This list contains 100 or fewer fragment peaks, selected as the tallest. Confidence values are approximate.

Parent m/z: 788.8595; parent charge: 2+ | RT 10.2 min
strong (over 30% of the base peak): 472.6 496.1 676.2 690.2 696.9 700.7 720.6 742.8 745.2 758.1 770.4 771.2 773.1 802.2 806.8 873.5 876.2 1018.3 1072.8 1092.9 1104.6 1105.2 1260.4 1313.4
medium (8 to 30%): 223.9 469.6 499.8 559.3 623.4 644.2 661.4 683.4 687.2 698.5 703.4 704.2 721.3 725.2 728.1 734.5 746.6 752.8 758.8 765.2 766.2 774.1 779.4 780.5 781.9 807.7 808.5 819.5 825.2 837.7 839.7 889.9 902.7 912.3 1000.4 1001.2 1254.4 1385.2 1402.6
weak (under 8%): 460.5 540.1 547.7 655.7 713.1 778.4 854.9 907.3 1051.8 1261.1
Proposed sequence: AC(pam)ASTAQDAQSPEAR 0.90
PTMs: propionamide on C2
Chemical formula: C61H101N21O26S
Monoisotopic mass: 1575.6947 Da
Backbone bonds with an ion: 7 of 14
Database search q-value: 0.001
Protein's organism: Desulfovibrio falkowii
Observed mass: 1575.704 Da
Identified fragments: 559.3 is y5; 687.2 is y6; 704.2 is b7; 758.1 is y7; 1001.2 is y9 or b10-NH3; 1018.3 is b10; 1105.2 is b11; 1260.4 is y12; 1313.4 is b13-H2O; 1402.6 is b14

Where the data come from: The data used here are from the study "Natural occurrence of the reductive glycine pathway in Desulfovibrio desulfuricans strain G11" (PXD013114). organism=Desulfovibrio falkowii. Recorded for this sample: strain: G11 (DSM 7057); material: cells; medium: heterotrophic (acetate/H2/CO2/sulphate); time: late exponential phase. The enzyme used for digestion was trypsin. Instrument = LTQ Orbitrap; fragmentation = CID. Fragments were measured at unit resolution, so match them within 0.5 m/z.